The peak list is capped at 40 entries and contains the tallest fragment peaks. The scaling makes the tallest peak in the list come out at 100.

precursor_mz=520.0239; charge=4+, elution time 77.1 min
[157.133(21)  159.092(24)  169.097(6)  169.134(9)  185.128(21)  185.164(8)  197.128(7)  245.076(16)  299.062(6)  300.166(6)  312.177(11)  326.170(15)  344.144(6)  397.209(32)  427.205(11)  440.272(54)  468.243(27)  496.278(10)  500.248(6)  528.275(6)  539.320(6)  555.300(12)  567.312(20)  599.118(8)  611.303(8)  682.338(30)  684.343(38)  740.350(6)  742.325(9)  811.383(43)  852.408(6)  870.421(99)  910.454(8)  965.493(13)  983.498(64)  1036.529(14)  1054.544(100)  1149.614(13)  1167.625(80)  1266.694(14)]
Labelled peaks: internal IA-CO at 157.133; imm. W at 159.092; b2 at 169.097; internal PV-CO at 169.134; internal IA at 185.128; internal PV at 197.128; internal DE at 245.076; internal PVE at 326.170; internal VDE at 344.144; b4 at 397.209; y6-NH3++ at 427.205; y3 at 440.272; b5 at 468.243; internal PVEAV at 496.278; internal ALWE at 500.248; a6 at 539.320; y4 at 555.300; b6 at 567.312; internal PVEAVD at 611.303; b7 at 682.338; y5 at 684.343; b8 at 811.383; y6-H2O at 852.408; y6 at 870.421; b9 at 910.454; y7-H2O at 965.493; y7 at 983.498; y8-H2O at 1036.529; y8 at 1054.544; y9-H2O at 1149.614; y9 at 1167.625; y10 at 1266.694
Proposed peptide: APVEAVDEVIALWEDHRK
Certainty: 98%
Formula: C93H145N25O29 | Monoisotopic mass: 2076.0640 Da | Share of listed intensity explained: 93% | Bonds covered: 13 of 17 | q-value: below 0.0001 | Order not fixed by the main ion series: A1-P2, V3-E4, H16-K18

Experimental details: Organism: Sordaria macrospora. Sample details: strain: R19027 (wild type); genotype: wild type; genome: PRJNA391581; material: mycelium; time: 7 days; medium: BMM liquid medium; method: trypsin digestion, pH 8. Cleavage enzyme: trypsin.